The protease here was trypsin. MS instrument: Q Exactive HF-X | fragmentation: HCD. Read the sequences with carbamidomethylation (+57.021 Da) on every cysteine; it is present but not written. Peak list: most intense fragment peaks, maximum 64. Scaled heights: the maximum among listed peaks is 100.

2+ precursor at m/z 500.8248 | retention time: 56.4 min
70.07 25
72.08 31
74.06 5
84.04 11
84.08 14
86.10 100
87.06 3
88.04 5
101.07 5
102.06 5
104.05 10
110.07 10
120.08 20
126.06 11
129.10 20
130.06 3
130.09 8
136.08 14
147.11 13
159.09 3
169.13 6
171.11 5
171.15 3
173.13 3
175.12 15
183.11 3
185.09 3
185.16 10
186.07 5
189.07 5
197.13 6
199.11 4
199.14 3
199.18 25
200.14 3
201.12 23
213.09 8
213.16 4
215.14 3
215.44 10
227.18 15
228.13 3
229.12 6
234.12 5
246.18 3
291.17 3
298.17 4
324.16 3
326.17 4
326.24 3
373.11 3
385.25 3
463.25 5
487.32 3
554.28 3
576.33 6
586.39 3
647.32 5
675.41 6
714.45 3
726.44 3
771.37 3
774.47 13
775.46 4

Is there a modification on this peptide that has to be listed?
None to report.

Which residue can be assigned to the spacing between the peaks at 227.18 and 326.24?
The residue mass of valine (V) is 99.07, which matches the gap of 99.06.

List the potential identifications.
1. IIVVITASGK: 0.99

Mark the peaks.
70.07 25 ?
72.08 31 immonium V
74.06 5 immonium T
84.04 11 ?
84.08 14 immonium K-NH3
86.10 100 immonium L/I
87.06 3 ?
88.04 5 ?
101.07 5 ?
102.06 5 ?
104.05 10 ?
110.07 10 ?
120.08 20 ?
126.06 11 ?
129.10 20 y(1)-H2O
130.06 3 ?
130.09 8 y(1)-NH3
136.08 14 ?
147.11 13 y(1)
159.09 3 ?
169.13 6 ?
171.11 5 ?
171.15 3 ?
173.13 3 ?
175.12 15 ?
183.11 3 ?
185.09 3 ?
185.16 10 ?
186.07 5 ?
189.07 5 ?
197.13 6 ?
199.11 4 ?
199.14 3 ?
199.18 25 a(2)
200.14 3 ?
201.12 23 ?
213.09 8 ?
213.16 4 ?
215.14 3 ?
215.44 10 ?
227.18 15 b(2)
228.13 3 ?
229.12 6 ?
234.12 5 ?
246.18 3 ?
291.17 3 y(3)
298.17 4 ?
324.16 3 ?
326.17 4 ?
326.24 3 b(3)
373.11 3 ?
385.25 3 ?
463.25 5 y(5)
487.32 3 ?
554.28 3 ?
576.33 6 y(6)
586.39 3 ?
647.32 5 ?
675.41 6 y(7)
714.45 3 ?
726.44 3 ?
771.37 3 ?
774.47 13 y(8)
775.46 4 ?